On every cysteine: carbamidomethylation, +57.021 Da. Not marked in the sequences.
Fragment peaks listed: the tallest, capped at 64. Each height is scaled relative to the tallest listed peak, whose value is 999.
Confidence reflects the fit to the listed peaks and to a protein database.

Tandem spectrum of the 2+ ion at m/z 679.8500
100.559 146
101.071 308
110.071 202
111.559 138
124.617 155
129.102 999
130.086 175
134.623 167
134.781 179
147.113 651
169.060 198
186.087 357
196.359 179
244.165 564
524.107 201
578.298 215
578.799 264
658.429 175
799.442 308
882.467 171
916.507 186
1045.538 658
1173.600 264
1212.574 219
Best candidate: GQQEEEERLLK - high
Mods: none
Molecular formula: C56H95N17O22
Precursor error: +1.2 ppm
Share of listed intensity explained: 66%
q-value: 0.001
Protein's organism: Homo sapiens
Observed mass: 1357.685 Da
Marked peaks: y1 = 147.113; y5 = 658.429; y7 = 916.507; y8 = 1045.538; y9 = 1173.600; b2 = 186.087; b10 = 1212.574; y1-H2O = 129.102; y1-NH3 = 130.086; y9-H2O^2+ = 578.298; y9-NH3^2+ = 578.799; b2-NH3 = 169.060; immonium Q = 101.071

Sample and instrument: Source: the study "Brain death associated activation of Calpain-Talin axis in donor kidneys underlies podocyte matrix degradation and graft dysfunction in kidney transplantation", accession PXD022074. The sample was prepared from Homo sapiens. The protease here was trypsin. MS instrument: Q Exactive HF.